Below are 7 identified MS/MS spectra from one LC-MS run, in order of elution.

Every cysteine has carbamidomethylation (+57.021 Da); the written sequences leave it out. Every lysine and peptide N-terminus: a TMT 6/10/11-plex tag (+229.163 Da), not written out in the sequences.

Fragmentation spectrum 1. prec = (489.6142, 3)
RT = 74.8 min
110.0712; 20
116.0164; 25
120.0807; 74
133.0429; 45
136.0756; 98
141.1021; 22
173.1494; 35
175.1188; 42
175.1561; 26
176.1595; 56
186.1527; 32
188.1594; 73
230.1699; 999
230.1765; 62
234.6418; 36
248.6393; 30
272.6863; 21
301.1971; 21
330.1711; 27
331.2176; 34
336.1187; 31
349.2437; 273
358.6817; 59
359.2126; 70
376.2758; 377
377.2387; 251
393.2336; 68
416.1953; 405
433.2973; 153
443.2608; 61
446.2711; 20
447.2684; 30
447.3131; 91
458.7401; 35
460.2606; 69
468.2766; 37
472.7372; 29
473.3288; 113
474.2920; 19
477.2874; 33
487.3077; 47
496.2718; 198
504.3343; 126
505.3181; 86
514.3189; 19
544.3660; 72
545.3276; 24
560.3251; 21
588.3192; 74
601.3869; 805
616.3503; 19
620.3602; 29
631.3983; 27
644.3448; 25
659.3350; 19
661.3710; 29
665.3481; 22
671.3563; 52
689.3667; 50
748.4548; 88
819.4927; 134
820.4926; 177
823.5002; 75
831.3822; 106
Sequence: TEQTFSPAK (almost certain, 99%)
Backbone bonds with an ion: 8 of 8
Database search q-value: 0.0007
Order not shown by the fragments: none
Matched peaks:
imm. F 120.0807
cleaved tag 230.1699
y3++ 272.6863
b1 331.2176
y1 376.2758
y2 447.3131
b2 460.2606
y3 544.3660
a3 560.3251
b3 588.3192
y4 631.3983
a4 661.3710
b4-H2O 671.3563
b4 689.3667

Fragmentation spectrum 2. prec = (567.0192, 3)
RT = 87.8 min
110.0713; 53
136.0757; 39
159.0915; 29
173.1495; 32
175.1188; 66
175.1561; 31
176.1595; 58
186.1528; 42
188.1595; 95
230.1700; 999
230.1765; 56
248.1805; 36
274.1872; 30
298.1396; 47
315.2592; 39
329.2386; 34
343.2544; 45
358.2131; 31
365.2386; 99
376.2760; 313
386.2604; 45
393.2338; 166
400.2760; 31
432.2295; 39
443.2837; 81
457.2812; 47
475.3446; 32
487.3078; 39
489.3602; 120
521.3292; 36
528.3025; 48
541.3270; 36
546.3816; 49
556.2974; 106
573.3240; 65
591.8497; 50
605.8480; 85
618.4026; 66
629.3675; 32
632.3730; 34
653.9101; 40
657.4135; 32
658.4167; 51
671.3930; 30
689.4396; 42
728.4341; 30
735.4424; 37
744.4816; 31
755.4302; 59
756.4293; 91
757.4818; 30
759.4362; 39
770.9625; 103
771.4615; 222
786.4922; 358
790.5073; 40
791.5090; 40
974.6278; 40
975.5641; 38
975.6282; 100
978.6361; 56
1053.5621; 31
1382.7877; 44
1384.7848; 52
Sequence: YYKPAEIK (almost certain, 99%)
Backbone bonds with an ion: 7 of 7
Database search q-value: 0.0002
Order not shown by the fragments: none
Matched peaks:
imm. Y 136.0757
cleaved tag 230.1700
int(PAE) 298.1396
a1 365.2386
y1 376.2760
b1 393.2338
b3++ 457.2812
y2 489.3602
a2 528.3025
b5++ 541.3270
b2 556.2974
b6++ 605.8480
y3 618.4026
y7++ 653.9101
y4 689.4396
y5 786.4922

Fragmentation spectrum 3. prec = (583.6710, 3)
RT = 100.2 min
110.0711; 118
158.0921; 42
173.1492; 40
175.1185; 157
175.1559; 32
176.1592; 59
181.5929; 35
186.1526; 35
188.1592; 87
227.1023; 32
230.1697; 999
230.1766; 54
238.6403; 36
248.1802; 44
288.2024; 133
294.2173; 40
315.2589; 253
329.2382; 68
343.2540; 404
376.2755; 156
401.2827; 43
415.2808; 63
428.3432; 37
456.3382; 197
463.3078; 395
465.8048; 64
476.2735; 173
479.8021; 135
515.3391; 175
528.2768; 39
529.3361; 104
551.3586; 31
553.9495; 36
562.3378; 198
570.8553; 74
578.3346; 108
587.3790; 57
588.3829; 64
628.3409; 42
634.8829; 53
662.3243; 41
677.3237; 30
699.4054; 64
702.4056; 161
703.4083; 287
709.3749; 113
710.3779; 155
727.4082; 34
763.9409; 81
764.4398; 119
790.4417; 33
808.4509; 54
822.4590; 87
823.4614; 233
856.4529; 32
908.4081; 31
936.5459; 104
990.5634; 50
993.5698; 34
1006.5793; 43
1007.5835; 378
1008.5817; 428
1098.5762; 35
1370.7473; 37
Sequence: KLEEVM(+15.99)QELR (highly likely, 90%)
Backbone bonds with an ion: 6 of 9
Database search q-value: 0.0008
Order not shown by the fragments: L2-E3, M6-E8
Matched peaks:
y1-NH3 158.0921
y1 175.1185
cleaved tag 230.1697
y2 288.2024
b1++ 294.2173
b3++ 415.2808
b4++ 479.8021
y4-NH3 528.2768
b5++ 529.3361
precursor-CH4SO+++ 562.3378
y5-CH4SO 628.3409
y6-CH4SO 727.4082
y7-CH4SO 856.4529
y9-CH4SO 1098.5762

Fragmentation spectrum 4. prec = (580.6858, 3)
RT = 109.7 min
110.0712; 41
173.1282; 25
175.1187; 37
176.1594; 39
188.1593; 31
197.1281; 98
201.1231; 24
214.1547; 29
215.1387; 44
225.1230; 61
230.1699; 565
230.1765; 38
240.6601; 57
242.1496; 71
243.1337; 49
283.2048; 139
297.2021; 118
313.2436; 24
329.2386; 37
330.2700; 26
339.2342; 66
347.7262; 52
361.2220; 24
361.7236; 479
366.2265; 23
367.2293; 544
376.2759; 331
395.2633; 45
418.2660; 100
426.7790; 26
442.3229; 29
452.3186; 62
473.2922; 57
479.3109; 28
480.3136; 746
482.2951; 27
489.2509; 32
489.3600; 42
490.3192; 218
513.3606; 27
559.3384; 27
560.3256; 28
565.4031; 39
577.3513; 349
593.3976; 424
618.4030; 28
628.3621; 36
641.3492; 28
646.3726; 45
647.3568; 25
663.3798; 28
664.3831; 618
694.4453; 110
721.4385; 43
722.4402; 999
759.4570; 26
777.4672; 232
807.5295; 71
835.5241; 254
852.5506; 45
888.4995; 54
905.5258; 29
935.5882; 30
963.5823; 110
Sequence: HLLELQLSSNK (almost certain, 99%)
Backbone bonds with an ion: 10 of 10
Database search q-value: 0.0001
Order not shown by the fragments: none
Matched peaks:
imm. H 110.0712
int(LS-CO) 173.1282
int(LS) 201.1231
int(LQ-CO) 214.1547
int(LE-CO) 215.1387
int(LE-H2O) 225.1230
cleaved tag 230.1699
b2++ 240.6601
int(LQ) 242.1496
int(LE) 243.1337
b3++ 297.2021
a1 339.2342
b4++ 361.7236
b1 367.2293
y1 376.2759
b5++ 418.2660
a2 452.3186
y2-NH3 473.2922
b2 480.3136
b6++ 482.2951
y2 490.3192
y3-H2O 559.3384
y3-NH3 560.3256
a3 565.4031
y3 577.3513
b3 593.3976
y4-H2O 646.3726
y4-NH3 647.3568
y4 664.3831
a4 694.4453
b4 722.4402
y5-H2O 759.4570
y5 777.4672
a5 807.5295
b5 835.5241
y6-NH3 888.4995
y6 905.5258
a6 935.5882
b6 963.5823

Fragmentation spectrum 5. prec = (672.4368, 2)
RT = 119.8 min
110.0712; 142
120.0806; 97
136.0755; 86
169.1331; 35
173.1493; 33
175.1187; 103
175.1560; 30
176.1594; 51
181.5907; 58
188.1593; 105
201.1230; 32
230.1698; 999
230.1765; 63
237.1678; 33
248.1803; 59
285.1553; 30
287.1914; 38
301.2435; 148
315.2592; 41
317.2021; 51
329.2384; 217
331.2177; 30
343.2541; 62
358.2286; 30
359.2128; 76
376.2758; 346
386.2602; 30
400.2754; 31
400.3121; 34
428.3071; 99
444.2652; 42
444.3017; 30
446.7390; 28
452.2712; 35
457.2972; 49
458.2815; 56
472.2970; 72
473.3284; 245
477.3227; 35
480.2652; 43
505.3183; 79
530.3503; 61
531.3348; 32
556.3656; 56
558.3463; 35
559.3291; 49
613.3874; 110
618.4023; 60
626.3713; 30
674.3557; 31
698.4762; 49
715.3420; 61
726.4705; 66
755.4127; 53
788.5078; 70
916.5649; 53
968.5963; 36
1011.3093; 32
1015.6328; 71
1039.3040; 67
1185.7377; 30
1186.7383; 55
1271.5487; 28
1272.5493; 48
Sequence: VVQGLLEK (almost certain, 99%)
Backbone bonds with an ion: 7 of 7
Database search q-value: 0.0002
Order not shown by the fragments: none
Matched peaks:
cleaved tag 230.1698
int(VQG) 285.1553
a1 301.2435
b1 329.2384
y1 376.2758
a2 400.3121
b2 428.3071
y2 505.3183
b3 556.3656
b4 613.3874
y3 618.4023
a5 698.4762
b5 726.4705
y5 788.5078
y6 916.5649
b7 968.5963
y7 1015.6328

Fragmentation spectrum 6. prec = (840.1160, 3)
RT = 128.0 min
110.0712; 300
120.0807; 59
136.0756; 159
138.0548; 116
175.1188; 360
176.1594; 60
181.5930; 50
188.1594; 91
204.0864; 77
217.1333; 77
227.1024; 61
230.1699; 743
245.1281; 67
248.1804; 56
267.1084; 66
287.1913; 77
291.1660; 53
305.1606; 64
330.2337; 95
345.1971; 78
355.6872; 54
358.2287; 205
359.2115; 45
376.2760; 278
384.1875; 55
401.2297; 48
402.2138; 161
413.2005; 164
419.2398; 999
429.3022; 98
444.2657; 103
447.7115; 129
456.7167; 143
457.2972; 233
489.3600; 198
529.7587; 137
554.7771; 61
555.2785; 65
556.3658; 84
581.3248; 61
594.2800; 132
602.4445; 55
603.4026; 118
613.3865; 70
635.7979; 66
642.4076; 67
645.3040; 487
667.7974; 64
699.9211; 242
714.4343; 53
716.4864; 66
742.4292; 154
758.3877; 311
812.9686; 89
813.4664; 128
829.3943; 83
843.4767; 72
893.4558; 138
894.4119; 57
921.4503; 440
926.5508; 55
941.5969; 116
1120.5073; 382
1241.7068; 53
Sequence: GAVVGEALKDPEVCTDPFR (almost certain, 99%)
Backbone bonds with an ion: 13 of 18
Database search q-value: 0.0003
Order not shown by the fragments: P11-E12, V13-D16, P17-F18
Matched peaks:
imm. F 120.0807
y1 175.1188
cleaved tag 230.1699
b1 287.1913
y2-NH3 305.1606
a2 330.2337
b2 358.2287
y3-H2O 401.2297
y3-NH3 402.2138
y3 419.2398
a3 429.3022
y7++ 447.7115
b3 457.2972
b4 556.3658
b5 613.3865
b9++ 642.4076
b10++ 699.9211
a6 714.4343
b6 742.4292
b12++ 812.9686
b7 813.4664
y7 894.4119
b8 926.5508
y9 1120.5073

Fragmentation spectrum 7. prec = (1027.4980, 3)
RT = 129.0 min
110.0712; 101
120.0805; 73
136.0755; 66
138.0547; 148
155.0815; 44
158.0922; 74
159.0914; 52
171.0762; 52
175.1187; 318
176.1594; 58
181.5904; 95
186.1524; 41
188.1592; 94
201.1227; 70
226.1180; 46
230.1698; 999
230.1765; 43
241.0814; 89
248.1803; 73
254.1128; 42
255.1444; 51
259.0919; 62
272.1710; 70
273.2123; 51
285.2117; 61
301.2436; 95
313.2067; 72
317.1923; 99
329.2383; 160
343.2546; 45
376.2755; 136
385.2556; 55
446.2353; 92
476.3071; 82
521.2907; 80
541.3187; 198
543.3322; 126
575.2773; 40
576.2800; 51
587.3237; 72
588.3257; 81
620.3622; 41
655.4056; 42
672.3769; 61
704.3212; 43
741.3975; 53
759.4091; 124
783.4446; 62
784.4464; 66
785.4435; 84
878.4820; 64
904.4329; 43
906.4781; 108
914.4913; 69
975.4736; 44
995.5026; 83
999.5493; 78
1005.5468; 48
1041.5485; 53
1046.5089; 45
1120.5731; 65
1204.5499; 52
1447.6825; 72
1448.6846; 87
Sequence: VVDESFVDTSPTGPSSAEAASSSEELPR (highly likely, 90%)
Backbone bonds with an ion: 13 of 27
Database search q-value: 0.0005
Order not shown by the fragments: V2-D3, T9-E18, S21-E25
Matched peaks:
imm. F 120.0805
y1-NH3 158.0922
y1 175.1187
cleaved tag 230.1698
y2-NH3 255.1444
y2 272.1710
a1 301.2436
b1 329.2383
y3 385.2556
b3 543.3322
b4 672.3769
b5-H2O 741.3975
b5 759.4091
a6 878.4820
y8 904.4329
b6 906.4781
y9 975.4736
b7 1005.5468
y10 1046.5089
b8 1120.5731

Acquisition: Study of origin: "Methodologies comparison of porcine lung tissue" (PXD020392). Species of origin: Sus scrofa domesticus. The sample: material: lung tissue; tmt mix: control and hydrogen sulfide inhalation lung samples; fraction: fraction 4. The protease here was trypsin. Tandem mass spectra were obtained on Orbitrap Fusion Lumos by means of HCD fragmentation.